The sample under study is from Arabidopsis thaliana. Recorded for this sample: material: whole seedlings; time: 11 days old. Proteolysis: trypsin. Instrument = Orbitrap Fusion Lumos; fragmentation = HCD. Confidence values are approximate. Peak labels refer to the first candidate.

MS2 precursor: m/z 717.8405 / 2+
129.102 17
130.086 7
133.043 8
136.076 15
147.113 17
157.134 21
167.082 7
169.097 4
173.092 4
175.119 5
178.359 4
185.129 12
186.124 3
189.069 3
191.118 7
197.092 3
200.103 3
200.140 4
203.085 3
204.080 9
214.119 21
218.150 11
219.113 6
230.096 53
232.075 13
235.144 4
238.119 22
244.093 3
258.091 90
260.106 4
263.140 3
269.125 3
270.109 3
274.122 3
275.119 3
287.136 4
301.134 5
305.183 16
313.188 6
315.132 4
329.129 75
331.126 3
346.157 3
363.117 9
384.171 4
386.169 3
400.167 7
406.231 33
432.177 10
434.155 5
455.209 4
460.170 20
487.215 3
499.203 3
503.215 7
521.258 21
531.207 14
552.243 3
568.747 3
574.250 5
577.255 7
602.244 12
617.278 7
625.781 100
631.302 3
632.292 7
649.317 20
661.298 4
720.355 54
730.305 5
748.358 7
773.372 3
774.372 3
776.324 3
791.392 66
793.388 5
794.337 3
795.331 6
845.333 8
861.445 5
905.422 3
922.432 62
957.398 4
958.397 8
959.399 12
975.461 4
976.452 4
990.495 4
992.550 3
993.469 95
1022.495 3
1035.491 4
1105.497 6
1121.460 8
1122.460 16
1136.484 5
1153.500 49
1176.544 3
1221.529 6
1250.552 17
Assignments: 625.781 (y12++); 993.469 (y10); 258.091 (int(PC(cam))); 329.129 (int(APC(cam))); 791.392 (y8); 922.432 (y9); 720.355 (y7); 230.096 (int(PC(cam)-CO)); 1153.500 (y11); 406.231 (y4); 157.134 (a2); 521.258 (y5); 649.317 (y6); 460.170 (int(PC(cam)AM)); 1250.552 (y12); 129.102 (y1-H2O); 147.113 (y1); 305.183 (y3); 531.207 (int(PC(cam)AMA)); 232.075 (int(C(cam)A)); 185.129 (b2); 602.244 (int(PC(cam)AMAA)); 218.150 (y2); 363.117 (int(C(cam)AM)); 204.080 (int(C(cam)A-CO)); 133.043 (imm(C(cam))); 632.292 (y6-NH3); 577.255 (y11++); 400.167 (int(APC(cam)A)); 130.086 (y1-NH3); 434.155 (int(C(cam)AMA)); 1136.484 (y11-NH3); 975.461 (y10-H2O); 976.452 (y10-NH3); 169.097 (int(AP)); 315.132 (int(AQD)); 661.298 (y13++); 200.140 (y2-H2O); 274.122 (int(AMA)); 774.372 (y8-NH3); 200.103 (int(AQ)); 203.085 (int(AM)); 244.093 (int(QD)); 631.302 (y6-H2O); 386.169 (int(AAQD))
Best candidate: LAPC(cam)AMAAQDTSAK
Match probability: 99%
Formula: C58H99N17O21S2 | Theoretical neutral mass: 1433.6643 Da | Error: +1.5 ppm | Share of listed intensity explained: 76% | Bond coverage: 13 of 13 | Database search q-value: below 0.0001 | Protein match: AT5G05960 protein (At5g05960, Q9FI90)